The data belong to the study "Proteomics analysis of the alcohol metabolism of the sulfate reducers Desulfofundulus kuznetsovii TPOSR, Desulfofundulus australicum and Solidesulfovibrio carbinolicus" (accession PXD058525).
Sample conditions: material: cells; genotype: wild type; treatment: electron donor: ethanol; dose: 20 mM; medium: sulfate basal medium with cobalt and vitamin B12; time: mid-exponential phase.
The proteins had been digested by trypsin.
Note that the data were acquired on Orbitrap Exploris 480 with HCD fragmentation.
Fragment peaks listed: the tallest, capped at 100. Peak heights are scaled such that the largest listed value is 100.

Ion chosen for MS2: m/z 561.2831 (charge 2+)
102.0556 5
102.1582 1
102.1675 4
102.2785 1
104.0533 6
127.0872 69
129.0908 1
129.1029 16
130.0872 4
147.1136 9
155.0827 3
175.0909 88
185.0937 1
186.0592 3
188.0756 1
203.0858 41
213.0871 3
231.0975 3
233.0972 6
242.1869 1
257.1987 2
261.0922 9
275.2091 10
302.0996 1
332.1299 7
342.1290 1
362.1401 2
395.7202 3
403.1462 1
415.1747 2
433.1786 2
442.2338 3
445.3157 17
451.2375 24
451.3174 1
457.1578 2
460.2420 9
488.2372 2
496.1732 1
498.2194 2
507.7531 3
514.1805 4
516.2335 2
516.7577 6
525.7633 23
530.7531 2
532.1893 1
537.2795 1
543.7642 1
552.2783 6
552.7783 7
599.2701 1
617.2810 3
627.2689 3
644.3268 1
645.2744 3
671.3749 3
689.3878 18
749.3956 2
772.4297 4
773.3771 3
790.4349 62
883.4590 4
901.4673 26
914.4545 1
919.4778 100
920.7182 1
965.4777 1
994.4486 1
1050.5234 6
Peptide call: AMETEDGLKK
Reliability: secure
Chemical formula: C46H80N12O18S
Bond coverage: 7 of 9
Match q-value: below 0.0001
Protein: Periplasmic chaperone PpiD (C3Y92_03140, A0A4P6HMG5)
Residues: 515-524
Residues the ladder does not order: E5-D6, G7-L8
What each peak is: 919.48 [y8], 175.09 [a2], 790.43 [y7], 203.09 [b2], 901.47 [y8-18], 451.24 [y8-18(2+)], 525.76 [y9(2+)], 689.39 [y6], 445.32 [y4], 129.10 [y1-18], 275.21 [y2], 147.11 [y1], 460.24 [y8(2+)], 261.09 [ME internal], 552.78 [prec-18(2+) isotope], 332.13 [b3], 1050.52 [y9], 552.28 [prec-18(2+)], 104.05 [Imm-M], 516.76 [y9-18(2+)], 233.10 [ME-28 internal], 102.06 [Imm-E], 130.09 [y1-17], 772.43 [y7-18], 671.37 [y6-18], 395.72 [y7(2+)], 213.09 [ET-18 internal], 231.10 [ET internal], 257.20 [y2-18], 362.14 [MET internal], 433.18 [b4], 302.10 [EDG internal], 242.19 [LK internal], 403.15 [TEDG internal]